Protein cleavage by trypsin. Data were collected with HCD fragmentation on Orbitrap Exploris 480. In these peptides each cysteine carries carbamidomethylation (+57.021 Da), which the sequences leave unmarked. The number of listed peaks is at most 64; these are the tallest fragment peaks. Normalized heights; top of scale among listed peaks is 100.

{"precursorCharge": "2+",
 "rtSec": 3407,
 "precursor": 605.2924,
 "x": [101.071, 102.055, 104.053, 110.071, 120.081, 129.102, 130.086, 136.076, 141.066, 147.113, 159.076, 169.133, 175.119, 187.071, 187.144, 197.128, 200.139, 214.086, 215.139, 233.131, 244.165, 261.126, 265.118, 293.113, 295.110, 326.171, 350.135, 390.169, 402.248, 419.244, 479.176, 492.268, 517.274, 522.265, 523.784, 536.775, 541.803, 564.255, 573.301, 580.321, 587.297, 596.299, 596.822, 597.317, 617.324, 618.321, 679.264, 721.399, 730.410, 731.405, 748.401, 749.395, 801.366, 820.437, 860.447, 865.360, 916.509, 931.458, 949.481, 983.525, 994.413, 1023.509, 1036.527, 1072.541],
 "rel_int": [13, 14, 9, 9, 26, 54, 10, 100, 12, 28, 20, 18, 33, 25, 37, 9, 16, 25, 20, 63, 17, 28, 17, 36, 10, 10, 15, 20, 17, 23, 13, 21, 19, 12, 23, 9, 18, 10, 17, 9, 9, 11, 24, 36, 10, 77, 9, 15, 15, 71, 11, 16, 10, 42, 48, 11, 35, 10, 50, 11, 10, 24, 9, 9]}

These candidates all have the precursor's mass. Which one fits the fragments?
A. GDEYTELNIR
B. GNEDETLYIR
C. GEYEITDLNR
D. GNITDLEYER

GEYEITDLNR, option C. Matched b and y ions by option: 2 for A, 1 for B, 10 for C and 1 for D.

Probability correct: 0.99
Marked peaks: 102.055 = imm E; 136.076 = imm Y; 159.076 = a2; 175.119 = y1; 187.071 = b2; 350.135 = b3; 402.248 = y3; 479.176 = b4; 517.274 = y4; 618.321 = y5; 731.405 = y6; 860.447 = y7; 1023.509 = y8